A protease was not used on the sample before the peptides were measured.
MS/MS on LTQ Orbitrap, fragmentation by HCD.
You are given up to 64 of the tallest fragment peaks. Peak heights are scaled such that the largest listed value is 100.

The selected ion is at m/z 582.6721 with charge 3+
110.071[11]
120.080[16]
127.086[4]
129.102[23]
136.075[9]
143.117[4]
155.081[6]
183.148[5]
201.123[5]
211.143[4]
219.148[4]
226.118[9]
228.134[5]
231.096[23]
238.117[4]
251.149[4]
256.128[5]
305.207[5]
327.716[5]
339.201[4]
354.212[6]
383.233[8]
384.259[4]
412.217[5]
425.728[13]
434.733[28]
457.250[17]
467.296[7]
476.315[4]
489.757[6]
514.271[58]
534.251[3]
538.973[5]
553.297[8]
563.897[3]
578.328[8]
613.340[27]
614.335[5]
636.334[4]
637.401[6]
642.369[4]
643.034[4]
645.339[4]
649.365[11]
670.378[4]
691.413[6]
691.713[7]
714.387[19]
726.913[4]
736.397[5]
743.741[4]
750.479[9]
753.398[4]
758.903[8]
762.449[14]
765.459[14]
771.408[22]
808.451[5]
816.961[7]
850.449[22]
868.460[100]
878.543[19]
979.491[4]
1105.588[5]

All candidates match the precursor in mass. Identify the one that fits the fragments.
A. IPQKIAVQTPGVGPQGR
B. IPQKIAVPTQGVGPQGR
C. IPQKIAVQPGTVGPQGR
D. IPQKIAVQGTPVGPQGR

The answer is C. Series b and y, matched ions: 11 for A, 8 for B, 13 for C and 11 for D.

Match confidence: high, 99%
Peak labels: y4 = 457.250, y5 = 514.271, y6 = 613.340, y7 = 714.387, y8 = 771.408, y9 = 868.460, y9++ = 434.733, y16++ = 816.961, b2 = 211.143, b3 = 339.201, b4 = 467.296, b7 = 750.479, b8 = 878.543, y8-H2O = 753.398, y9-H2O = 850.449, y9-H2O++ = 425.728, y10-NH3 = 979.491, y10-H2O++ = 489.757, y16-NH3++ = 808.451, a2 = 183.148, internal-PG-CO = 127.086, internal-PG = 155.081, internal-TV = 201.123, internal-PQ = 226.118, internal-VQ = 228.134, internal-PGT-H2O = 238.117, internal-PGT = 256.128, internal-PQK = 354.212, internal-PGTVG = 412.217, internal-PQKIAV = 637.401